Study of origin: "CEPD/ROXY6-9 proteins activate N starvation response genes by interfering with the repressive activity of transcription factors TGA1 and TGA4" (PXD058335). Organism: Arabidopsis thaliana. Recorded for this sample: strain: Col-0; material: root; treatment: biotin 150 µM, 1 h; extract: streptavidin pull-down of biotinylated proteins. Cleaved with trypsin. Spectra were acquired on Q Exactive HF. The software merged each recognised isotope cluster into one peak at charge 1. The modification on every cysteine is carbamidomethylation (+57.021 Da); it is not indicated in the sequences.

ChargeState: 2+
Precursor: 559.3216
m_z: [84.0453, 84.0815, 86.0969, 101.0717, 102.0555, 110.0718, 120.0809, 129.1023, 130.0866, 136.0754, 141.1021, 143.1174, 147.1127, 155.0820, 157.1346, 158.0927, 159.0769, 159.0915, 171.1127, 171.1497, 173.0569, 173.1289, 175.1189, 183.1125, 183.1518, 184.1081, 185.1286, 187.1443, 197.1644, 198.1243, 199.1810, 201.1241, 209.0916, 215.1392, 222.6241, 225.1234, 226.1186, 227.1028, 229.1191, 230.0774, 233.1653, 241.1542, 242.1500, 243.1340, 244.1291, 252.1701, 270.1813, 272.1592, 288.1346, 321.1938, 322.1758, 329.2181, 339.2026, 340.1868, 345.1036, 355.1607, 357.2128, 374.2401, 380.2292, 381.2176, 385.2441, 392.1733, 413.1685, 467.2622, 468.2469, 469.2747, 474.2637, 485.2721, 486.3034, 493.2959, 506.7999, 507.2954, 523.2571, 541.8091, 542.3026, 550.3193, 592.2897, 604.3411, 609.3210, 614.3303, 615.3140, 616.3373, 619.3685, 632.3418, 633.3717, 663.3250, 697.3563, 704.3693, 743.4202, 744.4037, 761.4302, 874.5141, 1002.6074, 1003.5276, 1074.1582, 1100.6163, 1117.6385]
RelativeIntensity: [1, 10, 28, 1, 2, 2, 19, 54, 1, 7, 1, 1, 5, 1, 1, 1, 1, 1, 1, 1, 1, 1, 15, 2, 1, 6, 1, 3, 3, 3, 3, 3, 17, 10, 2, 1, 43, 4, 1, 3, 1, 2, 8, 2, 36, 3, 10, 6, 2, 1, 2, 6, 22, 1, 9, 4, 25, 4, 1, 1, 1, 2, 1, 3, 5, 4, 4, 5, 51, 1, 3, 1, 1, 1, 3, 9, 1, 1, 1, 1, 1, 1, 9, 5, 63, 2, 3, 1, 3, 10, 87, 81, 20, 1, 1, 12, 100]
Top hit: DKLQFPTLR [0.99]
Theoretical neutral mass: 1116.6291 Da | Intensity explained: 75% | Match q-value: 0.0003 | Neutral mass: 1116.629 Da | Order taken from the database: P6-L8
Peak identities: Imm-Q-17 = 84.05, Imm-K-17 = 84.08, Imm-L/I = 86.10, Imm-Q = 101.07, Imm-F = 120.08, y1-17 = 158.09, y1 = 175.12, int. TL-28 = 187.14, int. TL = 215.14, b2-18 = 226.12, b2-17 = 227.10, int. LQ = 242.15, b2 = 244.13, a3 = 329.22, b3-18 = 339.20, b3-17 = 340.19, b3 = 357.21, y6^2 = 381.22, b4-18 = 467.26, b4-17 = 468.25, y4-17 = 469.27, b4 = 485.27, y4 = 486.30, y8-17^2 = 493.30, p-18^2 = 550.32, a5 = 604.34, b5-18 = 614.33, b5-17 = 615.31, b5 = 632.34, y5 = 633.37, y6-18 = 743.42, y6-17 = 744.40, y6 = 761.43, y7 = 874.51, y8 = 1002.61, p = 1117.64